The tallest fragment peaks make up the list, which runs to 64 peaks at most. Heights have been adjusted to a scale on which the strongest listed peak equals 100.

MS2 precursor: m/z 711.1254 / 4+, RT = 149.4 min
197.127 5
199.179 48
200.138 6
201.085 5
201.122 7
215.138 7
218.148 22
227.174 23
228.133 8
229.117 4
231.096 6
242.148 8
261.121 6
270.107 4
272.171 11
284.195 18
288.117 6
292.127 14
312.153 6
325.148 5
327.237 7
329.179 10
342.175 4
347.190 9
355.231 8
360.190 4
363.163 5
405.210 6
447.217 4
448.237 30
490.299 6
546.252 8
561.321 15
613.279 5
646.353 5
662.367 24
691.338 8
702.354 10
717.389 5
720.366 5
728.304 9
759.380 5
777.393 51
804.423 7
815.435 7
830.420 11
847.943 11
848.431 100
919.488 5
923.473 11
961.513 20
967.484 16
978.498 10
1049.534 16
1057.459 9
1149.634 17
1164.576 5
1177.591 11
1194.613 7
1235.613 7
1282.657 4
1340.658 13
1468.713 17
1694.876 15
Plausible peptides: {"LLGAYQAYLRPYVGEWLADTITEAK": 0.99}
Modified residues: none | Chemical formula: C133H201N31O38 | Precursor mass error: -0.8 ppm | Explained intensity: 71% | Backbone bonds with an ion: 15 of 24 | From protein: Apolipoprotein A-II (apoa2, A0A671WM58) | Protein's organism: Sparus aurata | Precursor neutral mass: 2840.472 Da | Order taken from the database: Y5-Q6, Y8-R10, P11-E15, A24-K25
Fragment assignments:
  218.148 y2
  347.190 y3
  448.237 y4
  561.321 y5
  662.367 y6
  777.393 y7
  848.431 y8
  961.513 y9
  227.174 b2
  284.195 b3
  355.231 b4
  646.353 b6
  717.389 b7
  1149.634 b10
  1694.876 b15
  847.943 b15++
  200.138 y2-H2O
  201.122 y2-NH3
  329.179 y3-H2O
  759.380 y7-H2O
  830.420 y8-H2O
  1235.613 y21-NH3++
  199.179 a2
  327.237 a4
  197.127 internal TI-H2O
  201.085 internal EA
  215.138 internal TI
  231.096 internal TE
  242.148 internal LGA
  261.121 internal PY
  270.107 internal ADT-H2O
  288.117 internal ADT
  292.127 internal YQ
  360.190 internal PYV
  363.163 internal AYQ
  405.210 internal LGAY
  546.252 internal PYVGE

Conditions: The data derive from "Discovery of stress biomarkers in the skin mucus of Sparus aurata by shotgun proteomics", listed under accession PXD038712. Taxonomy: Sparus aurata. Sample conditions: material: skin mucus; treatment: hypoxia. The peptides result from digestion with trypsin. MS instrument: Q Exactive.